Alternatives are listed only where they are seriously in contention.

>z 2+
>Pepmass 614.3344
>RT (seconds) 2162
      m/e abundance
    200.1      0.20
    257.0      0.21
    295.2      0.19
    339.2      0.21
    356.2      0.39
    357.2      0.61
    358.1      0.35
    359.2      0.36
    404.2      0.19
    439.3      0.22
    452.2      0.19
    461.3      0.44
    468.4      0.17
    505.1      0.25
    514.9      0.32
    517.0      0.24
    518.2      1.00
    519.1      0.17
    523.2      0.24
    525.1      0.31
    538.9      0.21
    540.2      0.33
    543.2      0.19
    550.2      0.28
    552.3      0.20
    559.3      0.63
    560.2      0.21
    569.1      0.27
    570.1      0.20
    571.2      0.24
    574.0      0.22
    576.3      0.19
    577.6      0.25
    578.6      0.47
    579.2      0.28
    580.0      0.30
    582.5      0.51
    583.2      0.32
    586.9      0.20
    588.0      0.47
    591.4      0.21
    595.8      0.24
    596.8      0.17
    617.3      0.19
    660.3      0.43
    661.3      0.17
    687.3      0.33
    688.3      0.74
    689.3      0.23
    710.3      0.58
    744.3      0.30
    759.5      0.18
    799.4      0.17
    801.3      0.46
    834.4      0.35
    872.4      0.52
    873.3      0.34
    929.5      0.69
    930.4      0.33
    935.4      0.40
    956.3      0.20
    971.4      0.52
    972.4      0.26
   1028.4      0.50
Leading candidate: AQVGALAVGGAE[Carbamidomethyl]K
Conf.: 60%
Also possible: AQVGALAVGGAEK[Carbamidomethyl], 10%; another sequence or form, 30%
Measured neutral mass: 1226.654 Da
Fragment ions (top candidate): 404.2 y3 | 461.3 y4 | 518.2 y5 | 617.3 y6 | 688.3 y7 | 801.3 y8 | 872.4 y9 | 929.5 y10 | 1028.4 y11 | 514.9 y11 2+ | 200.1 b2 | 356.2 b4 | 540.2 b6 | 710.3 b8 | 523.2 b6-NH3 | 519.1 y5 isotope | 689.3 y7 isotope | 873.3 y9 isotope | 930.4 y10 isotope

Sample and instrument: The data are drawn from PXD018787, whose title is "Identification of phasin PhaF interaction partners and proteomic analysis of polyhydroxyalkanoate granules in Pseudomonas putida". The sample was sourced from Pseudomonas putida KT2440. Conditions of this sample: strain: KT2440; material: PHA granules; medium: M63 nitrogen-limited minimal medium with 15 mM sodium octanoate; time: 24 hours; extract: glycerol gradient granule isolation. For digestion, trypsin was used. The spectra come from LTQ Orbitrap Velos, and fragmentation was by CID. The fragment scans are low resolution (about ±0.5 m/z).